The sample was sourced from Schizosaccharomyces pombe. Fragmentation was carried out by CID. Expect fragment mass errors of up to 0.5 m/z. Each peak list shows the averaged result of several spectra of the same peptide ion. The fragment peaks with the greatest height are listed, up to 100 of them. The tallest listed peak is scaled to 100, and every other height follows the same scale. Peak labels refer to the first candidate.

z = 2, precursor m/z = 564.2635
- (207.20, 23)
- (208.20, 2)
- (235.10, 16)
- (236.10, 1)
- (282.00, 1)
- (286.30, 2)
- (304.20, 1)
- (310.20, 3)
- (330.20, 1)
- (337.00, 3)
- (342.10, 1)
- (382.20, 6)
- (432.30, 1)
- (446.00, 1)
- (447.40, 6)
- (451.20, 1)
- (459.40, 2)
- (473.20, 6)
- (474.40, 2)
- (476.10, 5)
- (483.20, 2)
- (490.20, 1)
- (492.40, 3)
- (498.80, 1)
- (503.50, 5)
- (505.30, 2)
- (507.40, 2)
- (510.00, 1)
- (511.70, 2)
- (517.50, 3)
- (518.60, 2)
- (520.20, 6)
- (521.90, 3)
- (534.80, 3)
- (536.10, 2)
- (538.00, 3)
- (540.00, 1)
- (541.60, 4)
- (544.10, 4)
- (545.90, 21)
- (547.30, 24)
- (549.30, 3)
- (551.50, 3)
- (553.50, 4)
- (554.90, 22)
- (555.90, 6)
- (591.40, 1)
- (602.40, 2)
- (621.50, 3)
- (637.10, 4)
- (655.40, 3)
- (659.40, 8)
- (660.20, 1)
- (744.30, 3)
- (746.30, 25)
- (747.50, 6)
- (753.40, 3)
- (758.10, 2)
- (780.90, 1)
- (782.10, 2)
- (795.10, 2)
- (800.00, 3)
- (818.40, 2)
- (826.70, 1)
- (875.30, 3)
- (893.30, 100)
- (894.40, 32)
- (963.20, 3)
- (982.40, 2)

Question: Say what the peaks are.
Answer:
207.20  a2
235.10  b2
310.20  y2
382.20  b3
447.40  y6++
473.20  y3
474.40  y3 13C
655.40  b5
659.40  y4
746.30  y5
893.30  y6
894.40  y6 13C

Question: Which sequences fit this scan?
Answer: SFFSWYYK (99%)